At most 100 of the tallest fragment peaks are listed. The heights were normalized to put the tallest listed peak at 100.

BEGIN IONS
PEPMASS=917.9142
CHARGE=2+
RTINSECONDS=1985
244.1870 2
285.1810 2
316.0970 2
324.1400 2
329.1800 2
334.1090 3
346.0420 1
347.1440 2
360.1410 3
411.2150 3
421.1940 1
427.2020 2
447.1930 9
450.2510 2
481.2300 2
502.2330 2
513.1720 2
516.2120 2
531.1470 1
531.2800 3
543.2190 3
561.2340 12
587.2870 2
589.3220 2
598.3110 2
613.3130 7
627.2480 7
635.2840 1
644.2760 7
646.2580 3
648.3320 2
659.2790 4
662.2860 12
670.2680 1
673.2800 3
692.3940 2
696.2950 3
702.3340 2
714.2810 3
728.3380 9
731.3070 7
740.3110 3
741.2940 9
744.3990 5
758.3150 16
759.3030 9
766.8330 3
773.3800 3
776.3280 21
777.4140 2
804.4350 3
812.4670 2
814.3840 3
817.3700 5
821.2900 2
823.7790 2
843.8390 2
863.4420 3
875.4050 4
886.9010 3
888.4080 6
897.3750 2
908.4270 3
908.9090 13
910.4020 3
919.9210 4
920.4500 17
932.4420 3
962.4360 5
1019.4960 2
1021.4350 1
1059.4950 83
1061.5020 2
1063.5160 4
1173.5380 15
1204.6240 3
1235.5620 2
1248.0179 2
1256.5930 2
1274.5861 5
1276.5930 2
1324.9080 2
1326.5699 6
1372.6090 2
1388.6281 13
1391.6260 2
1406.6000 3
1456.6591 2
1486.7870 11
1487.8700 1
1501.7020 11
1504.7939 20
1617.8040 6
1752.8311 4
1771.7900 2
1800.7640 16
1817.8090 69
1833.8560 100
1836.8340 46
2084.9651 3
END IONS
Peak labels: y4 450.2510, y5 +Y 613.3130, y6 +D 728.3380, y7 +F 875.4050, y8 +S 962.4360, y9 +P 1059.4950, y10 +N 1173.5380, y11 +T 1274.5861, y12 +N 1388.6281, y13 +L 1501.7020, b3 +DSM 334.1090, b4 +L 447.1930, b5 +N 561.2340, b6 +T 662.2860, b7 +N 776.3280, b3-H2O 316.0970, b5-H2O 543.2190, b6-H2O 644.2760, b7-H2O 758.3150, b7-NH3 759.3030, p-H2O++ 908.9090
Match: DSMLNTNPSFDYGAFR [0.99]
Molecular formula: C80H115N21O27S
Error: +8.0 ppm
Bond coverage: 10 of 15

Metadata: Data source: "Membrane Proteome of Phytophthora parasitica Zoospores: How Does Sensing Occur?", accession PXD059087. Species of origin: Phytophthora nicotianae. Sample conditions: material: zoospore flagella membrane fraction; time: zoospore stage; medium: V8 liquid medium, then 2% water agar for 7 days, zoospores released in water; extract: membrane-enriched (Mem-PER), SDS-PAGE gel band in-gel tryptic digest. Proteins were cut into peptides with trypsin. Mass spectrometer used: timsTOF Pro.